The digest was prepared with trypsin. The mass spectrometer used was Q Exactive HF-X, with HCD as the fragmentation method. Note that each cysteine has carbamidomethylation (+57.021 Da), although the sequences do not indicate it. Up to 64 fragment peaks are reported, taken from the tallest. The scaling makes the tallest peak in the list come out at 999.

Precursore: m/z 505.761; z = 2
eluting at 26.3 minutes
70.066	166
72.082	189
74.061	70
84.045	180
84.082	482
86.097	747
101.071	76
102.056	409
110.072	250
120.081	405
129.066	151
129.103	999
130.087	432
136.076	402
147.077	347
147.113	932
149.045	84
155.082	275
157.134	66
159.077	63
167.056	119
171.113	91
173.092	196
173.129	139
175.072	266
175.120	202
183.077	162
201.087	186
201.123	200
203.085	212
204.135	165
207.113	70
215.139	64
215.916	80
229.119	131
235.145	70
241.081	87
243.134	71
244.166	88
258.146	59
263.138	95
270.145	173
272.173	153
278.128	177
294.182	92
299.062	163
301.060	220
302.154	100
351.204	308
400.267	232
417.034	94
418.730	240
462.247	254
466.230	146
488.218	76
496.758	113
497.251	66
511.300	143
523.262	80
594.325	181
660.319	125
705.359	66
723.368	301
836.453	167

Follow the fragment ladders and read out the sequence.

In neutral form, the 2+ precursor at m/z 505.761 has a mass of 1009.507 Da.

y ladder as read from the C-terminus, with water plus a proton (19.018) as the base:
y1 147.113: +128.095 = K
y2 204.135: +57.022 = G
y3 351.204: +147.069 = F
y4 466.230: +115.026 = D
y5 594.325: +128.095 = K
y6 723.368: +129.043 = E
y7 836.453: +113.085 = L/I
The gap from the last y ion to the whole peptide (MH+) is 174.06, which corresponds to tentatively S + S

For the b series, read from the N-terminus and start from a proton (1.007):
b2 175.072: +174.065 = tentatively S + S
b 660.319: +485.247 = a gap of unknown composition
Delta mass, final b ion to full peptide (MH+ minus water): 332.19 = a gap of unknown composition

Combined: [gap 174.065]LEKDFGK. These steps give only the mass of each gap. Mass does not tell L from I, so L stands for either.

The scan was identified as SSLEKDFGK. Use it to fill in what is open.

174.065 Da is SS, whose residues add up to 174.064.
Peptide mass: 1009.508 Da (calculated).

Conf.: 0.99
Annotated peaks: y1-H2O (129.103), y1 (147.113), immonium L/I (86.097), immonium K-NH3 (84.082), y1-NH3 (130.087), immonium E (102.056), immonium F (120.081), a2 (147.077), y3 (351.204), y6 (723.368), b2 (175.072), y8^2+ (462.247), y7^2+ (418.730), int(SL) (201.123), y5 (594.325), immonium E-H2O (84.045), b3-H2O (270.145), y7 (836.453), y2 (204.135), y4 (466.230), int(SL-CO) (173.129), b6 (660.319), prec-H2O^2+ (496.758), int(LE) (243.134), prec-NH3^2+ (497.251), y6-H2O (705.359), int(LE-CO) (215.139), int(EK) (258.146)